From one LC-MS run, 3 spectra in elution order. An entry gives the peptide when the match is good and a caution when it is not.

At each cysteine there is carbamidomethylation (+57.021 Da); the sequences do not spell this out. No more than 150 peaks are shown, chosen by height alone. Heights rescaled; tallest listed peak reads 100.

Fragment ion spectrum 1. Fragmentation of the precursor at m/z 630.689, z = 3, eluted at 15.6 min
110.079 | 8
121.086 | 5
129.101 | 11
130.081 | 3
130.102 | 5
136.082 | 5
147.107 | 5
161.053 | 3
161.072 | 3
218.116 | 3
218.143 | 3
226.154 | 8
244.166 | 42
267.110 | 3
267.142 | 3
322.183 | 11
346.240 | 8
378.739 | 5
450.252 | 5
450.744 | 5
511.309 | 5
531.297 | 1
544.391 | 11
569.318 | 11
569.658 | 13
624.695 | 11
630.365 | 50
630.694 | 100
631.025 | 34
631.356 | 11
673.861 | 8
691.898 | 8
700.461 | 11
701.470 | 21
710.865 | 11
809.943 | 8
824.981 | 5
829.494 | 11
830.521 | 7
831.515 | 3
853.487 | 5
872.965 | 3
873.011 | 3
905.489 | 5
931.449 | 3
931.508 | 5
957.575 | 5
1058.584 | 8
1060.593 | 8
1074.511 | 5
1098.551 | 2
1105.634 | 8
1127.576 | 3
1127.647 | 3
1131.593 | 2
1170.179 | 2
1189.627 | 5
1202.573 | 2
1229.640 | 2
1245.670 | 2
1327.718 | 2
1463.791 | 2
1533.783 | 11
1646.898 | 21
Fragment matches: 244.17 y2 +PK, 1127.65 y9, 569.32 y14(3+), 322.18 b3 +IAH, 450.25 b4 +Q, 450.74 b8(2+), 710.87 b12(2+), 1533.78 b13 +L, 1646.90 b14 +I, 129.10 y1-H2O, 226.15 y2-H2O, 531.30 b5-H2O, 624.70 precursor-H2O(3+), 569.66 y14(3+) iso1
Putative IDs:
1. IAHQVVDHVHFHLIPK	90%
PTMs: none
Intensity explained: 27%
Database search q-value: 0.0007

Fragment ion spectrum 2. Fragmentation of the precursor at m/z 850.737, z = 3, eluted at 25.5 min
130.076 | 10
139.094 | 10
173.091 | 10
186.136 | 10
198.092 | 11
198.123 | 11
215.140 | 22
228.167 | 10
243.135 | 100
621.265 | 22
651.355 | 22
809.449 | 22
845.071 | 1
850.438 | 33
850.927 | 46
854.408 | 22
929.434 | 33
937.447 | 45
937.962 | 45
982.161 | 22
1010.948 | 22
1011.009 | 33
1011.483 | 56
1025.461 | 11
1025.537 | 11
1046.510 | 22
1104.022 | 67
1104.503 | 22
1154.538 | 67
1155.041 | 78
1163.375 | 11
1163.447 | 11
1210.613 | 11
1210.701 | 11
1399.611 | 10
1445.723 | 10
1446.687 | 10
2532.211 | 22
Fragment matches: 929.43 y8, 1445.72 y13, 937.45 y17(2+), 1011.01 y18(2+) +F, 1046.51 y19(2+) +A, 1104.02 y20(2+) +D, 1154.54 y21(2+) +T, 243.14 b2 +IE, 215.14 a2, 845.07 precursor-NH3(3+), 1155.04 y21(2+) iso1
Putative IDs:
1. IETDAFGEIEVDSSKYYGAQTAR	90%
PTMs: none
Intensity explained: 48%
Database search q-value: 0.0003

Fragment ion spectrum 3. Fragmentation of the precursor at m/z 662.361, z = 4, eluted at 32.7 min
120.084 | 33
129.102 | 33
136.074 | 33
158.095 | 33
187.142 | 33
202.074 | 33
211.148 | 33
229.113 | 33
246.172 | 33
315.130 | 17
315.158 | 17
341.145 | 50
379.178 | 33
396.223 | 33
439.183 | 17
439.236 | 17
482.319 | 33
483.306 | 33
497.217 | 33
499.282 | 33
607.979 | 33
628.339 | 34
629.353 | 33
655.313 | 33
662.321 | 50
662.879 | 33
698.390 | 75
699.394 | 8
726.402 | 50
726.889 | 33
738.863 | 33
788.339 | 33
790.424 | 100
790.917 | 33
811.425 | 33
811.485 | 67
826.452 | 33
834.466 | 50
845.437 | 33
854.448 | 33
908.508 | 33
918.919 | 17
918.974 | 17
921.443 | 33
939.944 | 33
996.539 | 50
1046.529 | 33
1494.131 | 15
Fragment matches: 726.40 y15(2+), 790.42 y17(2+) +GA, 854.45 y19(2+) +GA, 698.39 b6, 811.49 b7 +I, 996.54 b9 +QG, 129.10 y1-H2O, 499.28 y5-H2O, 845.44 y19-H2O(2+), 136.07 immonium Y, 699.39 b6 iso1
Putative IDs:
1. YPNPLIIQGAGAGAEVTAHGVLADALK	60%

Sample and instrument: Conditions of this sample: organism: Schwanniomyces etchellsii; strain: CECT 11406; material: yeast cells. Proteins were proteolysed with trypsin. Instrument | TripleTOF 6600+.